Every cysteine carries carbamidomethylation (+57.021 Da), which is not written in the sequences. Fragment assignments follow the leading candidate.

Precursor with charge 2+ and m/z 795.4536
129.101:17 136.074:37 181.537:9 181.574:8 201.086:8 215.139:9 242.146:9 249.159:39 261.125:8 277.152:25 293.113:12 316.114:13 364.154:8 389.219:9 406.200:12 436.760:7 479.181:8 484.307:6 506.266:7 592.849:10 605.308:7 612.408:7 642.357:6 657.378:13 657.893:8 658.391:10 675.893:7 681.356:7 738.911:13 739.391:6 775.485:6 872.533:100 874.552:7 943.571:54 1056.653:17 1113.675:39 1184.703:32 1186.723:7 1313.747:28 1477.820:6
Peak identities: 136.074 -> imm Y | 201.086 -> int(EA) | 215.139 -> y2 | 249.159 -> a2 | 261.125 -> int(PY) | 277.152 -> b2 | 293.113 -> int(YE) | 389.219 -> int(PYK) | 406.200 -> b3 | 612.408 -> y5 | 657.378 -> y12^2 | 738.911 -> y13^2 | 775.485 -> y6 | 872.533 -> y7 | 943.571 -> y8 | 1056.653 -> y9 | 1113.675 -> y10 | 1184.703 -> y11 | 1313.747 -> y12
Best candidate: IYEAGLAPYKLRPV [0.99]
Chemical formula: C76H120N18O19; Calculated mass: 1588.8977 Da; Error: -3.2 ppm; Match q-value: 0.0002; Source protein: Lactotransferrin (LTF, P02788); Neutral mass: 1588.893 Da; Order not fixed by the main ion series: K10-R12, P13-V14

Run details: The sample originates from Homo sapiens. The analysis was done without digesting the sample with a protease. The fragmentation method was HCD, and the measurements were made on Orbitrap Eclipse.